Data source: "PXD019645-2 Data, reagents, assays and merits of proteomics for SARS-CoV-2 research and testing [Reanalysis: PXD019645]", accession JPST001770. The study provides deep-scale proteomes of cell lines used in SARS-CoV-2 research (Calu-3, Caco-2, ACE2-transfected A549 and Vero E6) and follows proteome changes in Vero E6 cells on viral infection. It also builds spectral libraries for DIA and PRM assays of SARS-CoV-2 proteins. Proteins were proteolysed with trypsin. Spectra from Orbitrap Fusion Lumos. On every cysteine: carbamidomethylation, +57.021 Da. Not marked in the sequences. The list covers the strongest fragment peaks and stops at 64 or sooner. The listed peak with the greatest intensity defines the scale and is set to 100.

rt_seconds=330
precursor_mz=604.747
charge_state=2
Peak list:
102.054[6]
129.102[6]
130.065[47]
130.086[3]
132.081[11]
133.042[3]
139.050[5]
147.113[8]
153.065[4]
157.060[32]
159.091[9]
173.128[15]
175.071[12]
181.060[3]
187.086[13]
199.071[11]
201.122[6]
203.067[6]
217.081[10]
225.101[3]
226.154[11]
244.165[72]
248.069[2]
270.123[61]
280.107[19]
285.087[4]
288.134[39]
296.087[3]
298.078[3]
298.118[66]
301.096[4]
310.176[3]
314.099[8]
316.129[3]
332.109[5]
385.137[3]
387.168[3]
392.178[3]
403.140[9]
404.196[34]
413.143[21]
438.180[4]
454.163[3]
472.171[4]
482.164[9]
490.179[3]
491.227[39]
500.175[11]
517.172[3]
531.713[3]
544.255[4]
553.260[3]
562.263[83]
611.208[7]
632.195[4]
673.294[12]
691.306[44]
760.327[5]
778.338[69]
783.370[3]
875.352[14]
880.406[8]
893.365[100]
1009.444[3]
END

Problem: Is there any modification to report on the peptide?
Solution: Modifications to report: none.

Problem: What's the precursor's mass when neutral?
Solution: 1207.479 Da, the result of (m/z minus 1.00728) times 2.

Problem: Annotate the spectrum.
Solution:
m/z 147.113: y1
m/z 244.165: y2
m/z 404.196: y3
m/z 491.227: y4
m/z 562.263: y5
m/z 691.306: y6
m/z 778.338: y7
m/z 893.365: y8
m/z 316.129: b2
m/z 129.102: y1-H2O
m/z 130.086: y1-NH3
m/z 226.154: y2-H2O
m/z 387.168: y3-NH3
m/z 544.255: y5-H2O
m/z 673.294: y6-H2O
m/z 760.327: y7-H2O
m/z 875.352: y8-H2O
m/z 438.180: y8-H2O++
m/z 531.713: y9-NH3++
m/z 298.118: b2-H2O
m/z 413.143: b3-H2O
m/z 500.175: b4-H2O
m/z 102.054: a1
m/z 288.134: a2
m/z 175.071: internal DS-CO
m/z 199.071: internal SE-H2O
m/z 203.067: internal DS
m/z 217.081: internal SE
m/z 248.069: internal SC
m/z 314.099: internal DSE-H2O
m/z 332.109: internal DSE
m/z 133.042: immonium C(cam)
m/z 159.091: immonium W

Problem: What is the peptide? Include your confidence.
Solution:
1) EWDSEASCPK (99%)